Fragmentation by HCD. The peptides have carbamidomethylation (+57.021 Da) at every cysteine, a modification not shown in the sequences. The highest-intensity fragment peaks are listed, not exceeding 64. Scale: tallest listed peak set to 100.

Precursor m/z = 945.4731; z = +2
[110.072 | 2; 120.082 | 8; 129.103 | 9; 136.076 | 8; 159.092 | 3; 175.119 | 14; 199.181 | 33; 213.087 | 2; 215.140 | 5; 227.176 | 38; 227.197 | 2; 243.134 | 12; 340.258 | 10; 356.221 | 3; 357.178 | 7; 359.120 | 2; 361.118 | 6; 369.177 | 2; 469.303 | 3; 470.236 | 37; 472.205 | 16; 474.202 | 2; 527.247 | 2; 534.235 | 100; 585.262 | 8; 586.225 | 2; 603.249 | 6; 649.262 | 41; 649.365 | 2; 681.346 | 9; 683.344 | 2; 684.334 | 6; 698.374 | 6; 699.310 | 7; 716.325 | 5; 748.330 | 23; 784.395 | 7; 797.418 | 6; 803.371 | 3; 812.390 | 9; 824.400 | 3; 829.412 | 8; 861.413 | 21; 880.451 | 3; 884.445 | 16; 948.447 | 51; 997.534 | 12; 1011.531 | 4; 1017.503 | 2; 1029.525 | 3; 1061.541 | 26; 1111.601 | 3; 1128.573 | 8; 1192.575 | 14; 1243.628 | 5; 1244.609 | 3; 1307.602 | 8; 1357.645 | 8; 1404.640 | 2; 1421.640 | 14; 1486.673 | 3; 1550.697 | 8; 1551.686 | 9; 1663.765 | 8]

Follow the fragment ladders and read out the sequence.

Charge 2+ and m/z 945.4731 put the neutral mass of the precursor at 1888.932 Da.

y series, read from the C-terminus, starting from water plus a proton (19.018):
y1 175.119: +156.101 = R
y(n) 534.235: +359.116 = an unresolved gap
y(n) 649.262: +115.027 = D
y(n) 748.330: +99.068 = V
y(n) 861.413: +113.083 = L/I
y(n) 948.447: +87.034 = S
y(n) 1061.541: +113.094 = L/I
y(n) 1192.575: +131.034 = M
y(n) 1307.602: +115.027 = D
y(n) 1421.640: +114.038 = N
y(n) 1550.697: +129.057 = E
y(n) 1663.765: +113.068 = L/I
Remaining mass between the last y ion and MH+: 226.17 = a mass that would fit L/I + L/I

b series, N-terminal residue first, counted from a proton (1.007):
b2 227.176: +226.169 = a mass that would fit L/I + L/I
b3 340.258: +113.082 = L/I
b4 469.303: +129.045 = E
b6 698.374: +229.071 = perhaps D + N (order unknown)
b7 829.412: +131.038 = M
b9 1029.525: +200.113 = perhaps L/I + S, or T + V (order unknown)

Sequence with mass gaps: [gap 226.169]LENDMLSLVD[gap 359.116]R. L stands for leucine or isoleucine, which have the same mass.

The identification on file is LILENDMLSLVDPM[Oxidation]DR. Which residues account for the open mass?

226.169: LI, 226.168 by calculation
359.116: PM[Oxidation]D, 359.115 by calculation
The whole peptide comes to 1888.927 Da, against 1888.932 measured.

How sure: 0.99
Fragment assignments: y4 (534.235), y8 (948.447), y5 (649.262), b2 (227.176), y4-CH4SO (470.236), a2 (199.181), y9 (1061.541), y6 (748.330), y7 (861.413), internal LEND (472.205), y8-CH4SO (884.445), y1 (175.119), y10 (1192.575), y12 (1421.640), y9-CH4SO (997.534), internal LE (243.134), b3 (340.258), b6-NH3 (681.346), b7-NH3 (812.390), y10-CH4SO (1128.573), y11 (1307.602), y5-CH4SO (585.262), y13 (1550.697), y12-CH4SO (1357.645), y14 (1663.765), b7 (829.412), internal LEN (357.178), y6-CH4SO (684.334), b6 (698.374), internal NDM (361.118), y7-CH4SO (797.418), internal LE-CO (215.140), b9-H2O (1011.531), internal ILE (356.221), b9 (1029.525), b4 (469.303), internal DP (213.087), internal END (359.120), internal NDML (474.202)